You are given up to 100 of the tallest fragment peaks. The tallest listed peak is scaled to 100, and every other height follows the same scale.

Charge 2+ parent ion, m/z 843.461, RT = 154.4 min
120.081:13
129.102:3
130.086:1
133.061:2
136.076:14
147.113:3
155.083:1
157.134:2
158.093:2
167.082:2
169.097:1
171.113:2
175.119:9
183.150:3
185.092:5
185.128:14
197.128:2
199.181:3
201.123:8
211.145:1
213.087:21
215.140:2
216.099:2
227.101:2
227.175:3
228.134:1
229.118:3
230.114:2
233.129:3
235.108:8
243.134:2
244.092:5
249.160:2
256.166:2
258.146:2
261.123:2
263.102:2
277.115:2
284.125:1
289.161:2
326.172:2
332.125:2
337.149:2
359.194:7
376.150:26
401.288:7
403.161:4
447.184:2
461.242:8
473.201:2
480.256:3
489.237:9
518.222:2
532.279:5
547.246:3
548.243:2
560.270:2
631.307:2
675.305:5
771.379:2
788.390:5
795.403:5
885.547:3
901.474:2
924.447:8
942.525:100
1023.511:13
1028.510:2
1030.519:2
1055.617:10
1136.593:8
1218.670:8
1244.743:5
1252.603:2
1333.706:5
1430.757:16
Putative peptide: IAAPDYIPTVEDILR
Conf.: confident
Alternatives: none
Chemical formula: C77H124N18O24
Intensity explained: 62%
Cleavages seen: 8 of 14
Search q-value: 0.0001
Protein: Guanine nucleotide-binding protein G(z) subunit alpha (Gnaz, O70443)
Species: Mus musculus
Order not shown by the fragments: I1-A2, P8-D12
What each peak is:
imm. Y: 136.08
a2: 157.13
y1-17: 158.09
int. AP: 169.10
y1: 175.12
int. IP-28: 183.15
int. PD-28: 185.09
b2: 185.13
int. IL-28: 199.18
int. TV: 201.12
int. IP: 211.15
int. PD: 213.09
int. IL: 227.18
int. VE: 229.12
b3: 256.17
int. APD: 284.13
int. PDY: 376.15
y3: 401.29
int. APDY: 447.18
int. PDYI: 489.24
b6: 631.31
y8: 942.53
y9: 1055.62
y10: 1218.67
y11: 1333.71
y12: 1430.76

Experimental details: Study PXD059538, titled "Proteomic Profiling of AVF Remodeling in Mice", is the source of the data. Taxon: Mus musculus. The study examines early vascular remodeling after arteriovenous fistula (AVF) creation in mice. Inferior vena cava tissue was collected at postoperative day 7 from AVF and sham-operated male mice and profiled by proteomics to find differentially expressed proteins and pathways. Sample details: material: inferior vena cava tissue; time: postoperative day 7. Protein cleavage by trypsin. Instrument: Q Exactive HF.